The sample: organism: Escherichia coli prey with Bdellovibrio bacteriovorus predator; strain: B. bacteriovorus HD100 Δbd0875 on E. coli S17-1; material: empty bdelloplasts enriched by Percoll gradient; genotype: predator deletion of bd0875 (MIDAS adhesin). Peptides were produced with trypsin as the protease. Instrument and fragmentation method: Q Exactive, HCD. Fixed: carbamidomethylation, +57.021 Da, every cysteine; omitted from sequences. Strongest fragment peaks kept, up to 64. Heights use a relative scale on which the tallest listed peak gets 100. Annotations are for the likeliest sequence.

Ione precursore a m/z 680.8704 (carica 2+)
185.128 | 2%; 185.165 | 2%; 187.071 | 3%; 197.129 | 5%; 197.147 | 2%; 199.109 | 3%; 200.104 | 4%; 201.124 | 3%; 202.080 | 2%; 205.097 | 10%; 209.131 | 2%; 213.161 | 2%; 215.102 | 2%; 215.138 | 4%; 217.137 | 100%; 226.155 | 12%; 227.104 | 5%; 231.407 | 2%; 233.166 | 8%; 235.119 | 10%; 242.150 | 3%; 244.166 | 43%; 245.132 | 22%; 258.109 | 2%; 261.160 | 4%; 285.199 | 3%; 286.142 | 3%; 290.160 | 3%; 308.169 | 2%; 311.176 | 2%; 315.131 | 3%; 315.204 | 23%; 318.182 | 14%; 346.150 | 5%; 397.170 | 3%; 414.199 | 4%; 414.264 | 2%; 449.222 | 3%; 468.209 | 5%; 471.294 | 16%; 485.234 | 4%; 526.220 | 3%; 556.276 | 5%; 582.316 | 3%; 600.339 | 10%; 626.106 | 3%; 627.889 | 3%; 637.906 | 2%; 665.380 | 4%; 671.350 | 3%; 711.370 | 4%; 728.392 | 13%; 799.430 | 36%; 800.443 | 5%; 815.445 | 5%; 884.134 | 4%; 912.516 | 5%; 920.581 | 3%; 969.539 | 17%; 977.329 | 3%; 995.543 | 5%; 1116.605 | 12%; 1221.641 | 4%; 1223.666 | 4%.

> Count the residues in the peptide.
It has 13 residues.

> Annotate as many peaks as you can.
244.166 [y2 +PK], 315.204 [y3 +A], 471.294 [y5 +GV], 600.339 [y6 +E], 728.392 [y7 +Q], 799.430 [y8 +A], 912.516 [y9 +L], 969.539 [y10 +G], 1116.605 [y11 +F], 245.132 [b2 +ML], 449.222 [b4 +FG], 226.155 [y2-H2O], 582.316 [y6-H2O], 711.370 [y7-NH3], 217.137 [a2], 185.128 [internal LA], 187.071 [internal EG], 200.104 [internal AQ], 205.097 [internal FG], 233.166 [internal LF-CO], 242.150 [internal GLA], 258.109 [internal QE], 261.160 [internal LF], 286.142 [internal EGV], 315.131 [internal QEG], 318.182 [internal LFG], 414.199 [internal QEGV]

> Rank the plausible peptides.
MLFGLAQEGVAPK (secure)

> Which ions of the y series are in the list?
y2, y3, y5, y6, y7, y8, y9, y10 and y11.

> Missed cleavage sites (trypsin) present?
Missed sites: 0.

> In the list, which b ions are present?
b2 and b4.